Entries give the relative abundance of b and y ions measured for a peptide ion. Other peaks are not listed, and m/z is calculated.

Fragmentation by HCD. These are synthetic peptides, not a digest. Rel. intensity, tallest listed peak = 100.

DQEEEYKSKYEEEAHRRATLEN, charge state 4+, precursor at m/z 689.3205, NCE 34
133.061	100	y1
244.093	56	b2
262.103	2	y2
373.135	9	b3
498.770	1	y8 2+
534.289	12	y9 2+
582.624	2	y14 3+
598.810	8	y10 2+
611.634	5	y15 3+
654.333	8	y16 3+
663.331	11	y11 2+
708.687	11	y17 3+
727.853	13	y12 2+
751.701	5	y18 3+
794.716	10	y19 3+
809.384	27	y13 2+
831.726	14	b20 3+
837.730	17	y20 3+
873.432	9	y14 2+
874.740	6	b21 3+
916.948	30	y15 2+
980.995	9	y16 2+
1062.527	5	y17 2+
1127.048	2	y18 2+

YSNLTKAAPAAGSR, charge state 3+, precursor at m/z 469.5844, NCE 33
175.119	7	y1
251.103	15	b2
262.151	2	y2
279.653	46	y6 2+
315.172	8	y7 2+
319.172	18	y3
365.146	8	b3
389.708	1	b7 2+
390.210	44	y4
414.738	11	y9 2+
425.227	1	b8 2+
461.247	48	y5
465.262	11	y10 2+
478.230	4	b4
509.272	2	b10 2+
521.804	5	y11 2+
558.299	100	y6
578.825	14	y12 2+
622.341	28	y13 2+
629.337	32	y7
700.374	54	y8
707.372	1	b6
778.409	7	b7
828.469	16	y9
849.446	7	b8
929.516	14	y10

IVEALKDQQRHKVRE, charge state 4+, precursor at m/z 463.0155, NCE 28
213.160	9	b2
441.913	2	y10 3+
479.608	5	y11 3+
503.287	18	y12 3+
540.805	6	y8 2+
546.301	100	y13 3+
579.324	64	y14 3+
598.318	7	y9 2+
662.366	7	y10 2+
718.908	4	y11 2+
754.426	5	y12 2+
818.948	1	y13 2+

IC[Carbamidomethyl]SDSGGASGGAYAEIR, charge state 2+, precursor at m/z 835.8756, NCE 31
175.119	21	y1
274.122	46	b2
288.203	31	y2
361.154	4	b3
417.246	7	y3
476.181	7	b4
488.283	17	y4
651.346	22	y5
722.383	6	y6
748.293	4	b8
779.405	18	y7
836.426	100	y8
923.458	92	y9
994.495	32	y10
1051.517	44	y11
1108.538	70	y12
1195.570	62	y13
1310.597	31	y14
1397.629	100	y15

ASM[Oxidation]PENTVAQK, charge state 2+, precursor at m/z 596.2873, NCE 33
147.113	6	y1
159.076	3	b2
275.171	4	y2
306.112	4	b3
346.208	15	y3
443.735	12	y8 2+
445.277	5	y4
517.253	8	y9 2+
546.325	5	y5
660.367	9	y6
789.410	6	y7
886.463	100	y8
1033.498	1	y9

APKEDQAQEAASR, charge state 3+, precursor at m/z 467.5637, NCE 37
169.097	10	b2
175.119	26	y1
202.616	2	y4 2+
262.151	20	y2
271.134	4	b5 2+
297.192	6	b3
333.188	41	y3
335.164	8	b6 2+
370.682	4	b7 2+
404.225	95	y4
426.235	7	b4
533.268	100	y5
541.262	14	b5
616.797	2	y11 2+
661.326	36	y6
665.323	1	y12 2+
669.320	27	b6
732.363	9	y7
740.357	12	b7
860.422	2	y8
868.416	2	b8
975.449	2	y9
1104.492	3	y10

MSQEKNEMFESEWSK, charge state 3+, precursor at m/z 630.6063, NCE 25
147.113	7	y1
219.080	26	b2
234.145	18	y2
318.653	2	y5 2+
347.138	4	b3
359.663	1	b6 2+
383.174	2	y6 2+
420.224	18	y3
424.184	31	b7 2+
456.709	22	y7 2+
476.181	6	b4
489.705	17	b8 2+
522.229	3	y8 2+
549.267	7	y4
563.239	6	b9 2+
604.276	4	b5
627.760	6	b10 2+
636.299	78	y5
671.276	1	b11 2+
707.819	12	y11 2+
718.319	6	b6
765.341	77	y6
772.340	19	y12 2+
836.370	31	y13 2+
847.361	54	b7
879.886	100	y14 2+
912.410	97	y7
978.402	31	b8
1043.450	12	y8
1125.470	4	b9
1172.493	2	y9
1286.536	4	y10

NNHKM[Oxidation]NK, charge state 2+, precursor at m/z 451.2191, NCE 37
147.113	100	y1
229.093	29	b2
261.156	76	y2
337.176	38	y5 2+
366.152	47	b3
394.198	19	y6 2+
408.191	86	y3
494.247	24	b4
536.286	59	y4
673.345	27	y5

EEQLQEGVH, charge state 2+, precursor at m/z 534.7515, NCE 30
156.077	92	y1
259.092	35	b2
312.167	78	y3
387.151	27	b3
405.709	16	y7 2+
441.209	100	y4
569.268	71	y5
682.352	92	y6
810.410	31	y7

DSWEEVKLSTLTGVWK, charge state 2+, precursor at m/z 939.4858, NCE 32
147.113	25	y1
203.066	5	b2
333.192	100	y2
389.146	24	b3
432.261	6	y3
489.282	21	y4
518.188	35	b4
566.840	6	y10 2+
590.330	21	y5
647.231	49	b5
680.895	3	y12 2+
703.414	12	y6
745.417	8	y13 2+
746.299	18	b6
804.461	16	y7
838.456	11	y14 2+
874.394	4	b7
881.972	12	y15 2+
891.493	50	y8
987.478	22	b8
1004.578	55	y9
1074.510	6	b9
1132.672	59	y10
1175.558	4	b10
1231.741	27	y11
1360.783	15	y12
1389.690	3	b12
1446.711	6	b13
1489.826	10	y13
1545.780	4	b14

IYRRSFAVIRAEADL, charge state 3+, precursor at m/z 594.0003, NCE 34
132.102	100	y1
247.129	55	y2
295.182	36	b4 2+
338.698	18	b5 2+
479.272	27	y9 2+
497.285	36	b8 2+
553.827	27	b9 2+
674.347	27	y6
787.431	36	y7
886.499	18	y8
957.536	27	y9
1104.605	9	y10